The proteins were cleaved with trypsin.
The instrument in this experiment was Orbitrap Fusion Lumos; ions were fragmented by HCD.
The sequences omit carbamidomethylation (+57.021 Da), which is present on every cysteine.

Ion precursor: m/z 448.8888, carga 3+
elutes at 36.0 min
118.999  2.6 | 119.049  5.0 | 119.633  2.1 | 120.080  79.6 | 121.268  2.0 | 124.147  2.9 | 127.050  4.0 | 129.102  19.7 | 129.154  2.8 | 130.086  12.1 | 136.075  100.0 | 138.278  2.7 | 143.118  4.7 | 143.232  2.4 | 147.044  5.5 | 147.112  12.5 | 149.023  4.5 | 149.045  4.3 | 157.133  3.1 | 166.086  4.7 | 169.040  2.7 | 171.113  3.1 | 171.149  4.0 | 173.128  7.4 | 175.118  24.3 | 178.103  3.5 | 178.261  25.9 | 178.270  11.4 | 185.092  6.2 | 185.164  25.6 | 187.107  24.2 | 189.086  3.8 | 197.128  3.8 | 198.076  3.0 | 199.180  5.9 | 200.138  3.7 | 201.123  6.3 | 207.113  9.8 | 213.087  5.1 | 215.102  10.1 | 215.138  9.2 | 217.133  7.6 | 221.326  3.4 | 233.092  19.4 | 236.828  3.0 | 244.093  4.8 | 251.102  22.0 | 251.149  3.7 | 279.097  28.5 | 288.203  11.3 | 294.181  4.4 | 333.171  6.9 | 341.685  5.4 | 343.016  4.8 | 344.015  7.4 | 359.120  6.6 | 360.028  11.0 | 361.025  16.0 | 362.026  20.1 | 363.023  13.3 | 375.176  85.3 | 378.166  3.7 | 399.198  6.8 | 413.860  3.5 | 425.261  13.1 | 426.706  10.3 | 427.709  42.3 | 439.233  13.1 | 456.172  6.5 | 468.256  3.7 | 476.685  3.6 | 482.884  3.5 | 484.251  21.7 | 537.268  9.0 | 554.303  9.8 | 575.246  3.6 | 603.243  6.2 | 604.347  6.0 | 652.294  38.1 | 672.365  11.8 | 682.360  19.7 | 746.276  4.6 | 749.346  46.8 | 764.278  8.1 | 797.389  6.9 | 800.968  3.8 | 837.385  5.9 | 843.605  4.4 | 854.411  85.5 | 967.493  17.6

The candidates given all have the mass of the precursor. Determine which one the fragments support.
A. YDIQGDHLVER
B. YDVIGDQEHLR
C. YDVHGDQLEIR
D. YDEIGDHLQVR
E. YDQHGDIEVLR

YDVIGDQEHLR, listed as B. The b and y ion matches total 2 for A, 14 for B, 6 for C, 2 for D and 3 for E.

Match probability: 99%
Annotated peaks: 175.118 = y1, 288.203 = y2, 425.261 = y3, 554.303 = y4, 682.360 = y5, 341.685 = y5++, 797.389 = y6, 399.198 = y6++, 854.411 = y7, 427.709 = y7++, 967.493 = y8, 484.251 = y8++, 279.097 = b2, 378.166 = b3, 333.171 = y5-NH3++, 837.385 = y7-NH3, 251.102 = a2, 136.075 = imm Y